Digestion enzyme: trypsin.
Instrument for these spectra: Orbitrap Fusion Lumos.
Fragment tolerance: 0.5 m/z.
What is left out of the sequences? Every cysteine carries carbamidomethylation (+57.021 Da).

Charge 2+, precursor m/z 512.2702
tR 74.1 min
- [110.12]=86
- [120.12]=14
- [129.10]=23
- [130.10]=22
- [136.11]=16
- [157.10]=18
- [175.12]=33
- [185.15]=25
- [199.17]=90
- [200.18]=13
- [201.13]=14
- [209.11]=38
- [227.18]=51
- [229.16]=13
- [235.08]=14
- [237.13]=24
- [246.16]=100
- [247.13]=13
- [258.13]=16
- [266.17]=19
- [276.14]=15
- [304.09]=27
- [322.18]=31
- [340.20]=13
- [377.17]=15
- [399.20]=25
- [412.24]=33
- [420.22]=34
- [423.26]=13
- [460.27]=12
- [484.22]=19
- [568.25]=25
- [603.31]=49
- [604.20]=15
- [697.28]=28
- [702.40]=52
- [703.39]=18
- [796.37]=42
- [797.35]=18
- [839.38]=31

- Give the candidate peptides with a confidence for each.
  SPHVNKDAR (confident, 99%)

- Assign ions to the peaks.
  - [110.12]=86 Imm-H
- [120.12]=14 n/a
- [129.10]=23 n/a
- [130.10]=22 n/a
- [136.11]=16 n/a
- [157.10]=18 a2 or y1-H2O
- [175.12]=33 y1
- [185.15]=25 b2
- [199.17]=90 n/a
- [200.18]=13 n/a
- [201.13]=14 n/a
- [209.11]=38 n/a
- [227.18]=51 n/a
- [229.16]=13 y2-NH3
- [235.08]=14 n/a
- [237.13]=24 n/a
- [246.16]=100 y2
- [247.13]=13 n/a
- [258.13]=16 n/a
- [266.17]=19 n/a
- [276.14]=15 n/a
- [304.09]=27 b3-H2O
- [322.18]=31 b3
- [340.20]=13 n/a
- [377.17]=15 n/a
- [399.20]=25 n/a
- [412.24]=33 n/a
- [420.22]=34 y7²⁺
- [423.26]=13 n/a
- [460.27]=12 n/a
- [484.22]=19 n/a
- [568.25]=25 n/a
- [603.31]=49 y5
- [604.20]=15 y5+i
- [697.28]=28 n/a
- [702.40]=52 y6
- [703.39]=18 y6+i
- [796.37]=42 n/a
- [797.35]=18 n/a
- [839.38]=31 y7

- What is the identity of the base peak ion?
  It is y2 at m/z 246.16: the last 2 residues (AR), charge 1+.